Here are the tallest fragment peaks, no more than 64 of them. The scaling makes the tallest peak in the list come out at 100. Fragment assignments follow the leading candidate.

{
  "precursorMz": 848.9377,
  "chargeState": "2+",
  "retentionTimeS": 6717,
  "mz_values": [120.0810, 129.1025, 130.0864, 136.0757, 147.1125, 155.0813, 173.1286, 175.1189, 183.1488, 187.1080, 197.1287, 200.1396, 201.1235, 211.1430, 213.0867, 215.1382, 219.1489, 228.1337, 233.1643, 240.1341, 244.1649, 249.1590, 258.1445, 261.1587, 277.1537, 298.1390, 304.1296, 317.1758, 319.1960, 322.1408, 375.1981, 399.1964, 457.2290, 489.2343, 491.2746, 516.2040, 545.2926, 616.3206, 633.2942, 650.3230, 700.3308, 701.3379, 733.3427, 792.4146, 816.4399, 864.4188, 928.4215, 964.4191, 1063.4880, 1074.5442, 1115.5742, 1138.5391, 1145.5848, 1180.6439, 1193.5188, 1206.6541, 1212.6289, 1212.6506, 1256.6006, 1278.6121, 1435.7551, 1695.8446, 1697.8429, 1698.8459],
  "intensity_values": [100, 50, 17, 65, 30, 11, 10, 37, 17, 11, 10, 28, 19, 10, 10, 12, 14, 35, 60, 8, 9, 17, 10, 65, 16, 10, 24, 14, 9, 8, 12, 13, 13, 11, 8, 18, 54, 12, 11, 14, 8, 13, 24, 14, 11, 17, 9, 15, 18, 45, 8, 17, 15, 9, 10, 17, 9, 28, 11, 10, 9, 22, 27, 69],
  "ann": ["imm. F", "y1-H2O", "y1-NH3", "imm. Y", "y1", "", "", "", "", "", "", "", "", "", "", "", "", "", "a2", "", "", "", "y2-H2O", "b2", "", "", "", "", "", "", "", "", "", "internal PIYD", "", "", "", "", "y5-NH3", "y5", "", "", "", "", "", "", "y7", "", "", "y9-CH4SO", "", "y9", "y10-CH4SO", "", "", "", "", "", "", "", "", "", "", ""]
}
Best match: IFVQAPIYDQM(+15.99)VEK
Estimated probability: 0.90
PTMs: oxidation on M11
Formula: C78H121N17O23S
Calculated monoisotopic mass: 1695.8542 Da
Error: +3.9 ppm
Intensity explained: 39%
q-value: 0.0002
Neutral mass: 1695.861 Da
Order not fixed by the main ion series: I1-F2, V3-A5, P6-I7, Y8-D9, Q10-E13

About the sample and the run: Species sampled: Schistosoma mansoni. Adult worms perfused from mice at 45 days, fixed in RNAlater, microdissected; sonicated, RapiGest denaturation, reduction/alkylation, trypsin digestion; nano-LC-MS/MS DDA on Q Exactive HF, Orbitrap Fusion (CID/HCD) or Q Exactive (geLC). Recorded for this sample: material: male posterior third (back end); time: adult, 45 days after mouse infection; sex: male. The proteins were cleaved with trypsin.